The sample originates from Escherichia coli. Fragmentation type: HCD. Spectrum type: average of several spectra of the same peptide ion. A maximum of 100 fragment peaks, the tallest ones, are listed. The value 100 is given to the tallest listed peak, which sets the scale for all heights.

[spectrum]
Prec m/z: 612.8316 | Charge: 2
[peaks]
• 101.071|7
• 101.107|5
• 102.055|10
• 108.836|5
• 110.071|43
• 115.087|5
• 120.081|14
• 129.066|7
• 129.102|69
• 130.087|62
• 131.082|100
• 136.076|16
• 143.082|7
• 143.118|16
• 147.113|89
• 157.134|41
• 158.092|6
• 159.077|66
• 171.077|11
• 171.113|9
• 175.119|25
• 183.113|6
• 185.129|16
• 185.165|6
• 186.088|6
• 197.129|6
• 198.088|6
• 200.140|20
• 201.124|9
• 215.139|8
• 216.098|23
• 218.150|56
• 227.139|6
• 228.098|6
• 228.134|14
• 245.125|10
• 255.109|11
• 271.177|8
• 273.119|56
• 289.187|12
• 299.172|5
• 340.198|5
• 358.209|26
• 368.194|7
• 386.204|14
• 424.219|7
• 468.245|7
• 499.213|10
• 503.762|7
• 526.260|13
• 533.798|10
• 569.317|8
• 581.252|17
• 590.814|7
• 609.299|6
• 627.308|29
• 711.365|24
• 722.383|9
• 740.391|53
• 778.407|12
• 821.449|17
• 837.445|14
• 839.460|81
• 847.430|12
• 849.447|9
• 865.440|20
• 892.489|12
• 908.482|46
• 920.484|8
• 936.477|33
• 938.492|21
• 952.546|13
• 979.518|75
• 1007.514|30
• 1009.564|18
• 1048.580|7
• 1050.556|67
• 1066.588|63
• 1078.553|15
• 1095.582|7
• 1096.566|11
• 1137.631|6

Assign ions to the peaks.
131.08 a2 | 839.46 y9 | 159.08 b2 | 1066.59 y12 | 273.12 b4 | 740.39 y8 | 627.31 y7 | 358.21 a5 | 216.10 b3 | 1009.56 y11 | 821.45 y9-H2O | 386.20 b5 | 228.13 int(GGI) | 952.55 y10 | 526.26 y6 | 255.11 b4-H2O | 533.80 y12++ | 245.13 a4 | 722.38 y8-H2O | 569.32 y13++ | 368.19 b5-H2O | 1048.58 y12-H2O | 198.09 b3-H2O | 186.09 int(AGG) | 1137.63 y13 | 609.30 y7-H2O | 299.17 int(AGGI) | 101.11 imm(K)

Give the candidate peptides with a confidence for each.
SAGGIVLTGSAAAK with a sodium ion in place of a proton (+21.982 Da); the site is not settled, probability 0.99

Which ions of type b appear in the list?
b2, b3, b4 and b5.

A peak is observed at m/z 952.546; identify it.
m/z 952.546 is y10: the last 10 residues (IVLTGSAAAK), charge 1+.

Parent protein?
Co-chaperonin GroES (groES, P0A6F9), residues 21 to 34.